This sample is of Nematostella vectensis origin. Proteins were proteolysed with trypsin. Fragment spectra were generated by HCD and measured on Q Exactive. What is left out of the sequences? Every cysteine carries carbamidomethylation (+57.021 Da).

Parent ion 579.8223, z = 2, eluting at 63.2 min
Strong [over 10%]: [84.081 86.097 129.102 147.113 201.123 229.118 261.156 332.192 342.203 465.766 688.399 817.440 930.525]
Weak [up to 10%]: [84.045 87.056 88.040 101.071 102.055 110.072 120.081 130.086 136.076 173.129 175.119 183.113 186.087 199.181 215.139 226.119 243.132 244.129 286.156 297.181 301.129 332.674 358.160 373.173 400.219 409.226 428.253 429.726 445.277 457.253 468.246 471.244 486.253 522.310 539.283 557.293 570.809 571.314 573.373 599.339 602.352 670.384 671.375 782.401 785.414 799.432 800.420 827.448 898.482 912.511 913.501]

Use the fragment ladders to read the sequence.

Precursor: m/z 579.8223; charge: 2+; neutral mass: 1157.630 Da.

The y ions, taken from the C-terminus, build up from water plus a proton (19.018):
y1 147.113: +128.095 = K
y2 261.156: +114.043 = N
y3 332.192: +71.036 = A
y4 445.277: +113.085 = L/I
y5 573.373: +128.096 = K
y6 688.399: +115.026 = D
y7 817.440: +129.041 = E
y8 930.525: +113.085 = L/I
Remaining mass between the last y ion and MH+: 228.11 = perhaps D + L/I, or E + V, or M + P (order unknown)

Reading the b ions from the N-terminus, with a proton (1.007) as the start:
b2 229.118: +228.111 = perhaps D + L/I, or E + V, or M + P (order unknown)
b3 342.203: +113.085 = L/I
b4 471.244: +129.041 = E
b? 827.448: +356.204 = a gap of unknown composition
b? 898.482: +71.034 = A
From the end of the b ladder to the whole peptide (MH+, less water): 242.14 = perhaps E + L/I, or K + N (order unknown)

These singly charged ions give only part of the sequence: [228.111]LEDKLANK. Each L may be isoleucine.

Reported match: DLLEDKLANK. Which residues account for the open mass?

228.111: DL, 228.111 by calculation
Total: 1157.629 Da calculated, 1157.630 Da from the precursor.

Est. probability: 99%
Identified fragments: 84.045 (Imm-E-H2O), 84.081 (Imm-K-NH3), 86.097 (Imm-L/I), 87.056 (Imm-N), 88.040 (a1), 102.055 (Imm-E), 129.102 (y1-H2O), 130.086 (y1-NH3), 147.113 (y1), 186.087 (int(AN)), 201.123 (a2), 215.139 (int(LE-CO)), 229.118 (b2), 243.132 (int(LE)), 244.129 (y2-NH3), 261.156 (y2), 332.192 (y3), 342.203 (b3), 358.160 (int(LED)), 373.173 (int(EDK)), 400.219 (y7-H2O^2), 409.226 (y7^2), 428.253 (y4-NH3), 445.277 (y4), 457.253 (y8-NH3^2), 465.766 (y8^2), 471.244 (b4), 486.253 (int(LEDK)), 522.310 (y9^2), 571.314 (prec-NH3^2), 573.373 (y5), 670.384 (y6-H2O), 671.375 (y6-NH3), 688.399 (y6), 799.432 (y7-H2O), 800.420 (y7-NH3), 817.440 (y7), 827.448 (b7), 898.482 (b8), 912.511 (y8-H2O), 913.501 (y8-NH3), 930.525 (y8)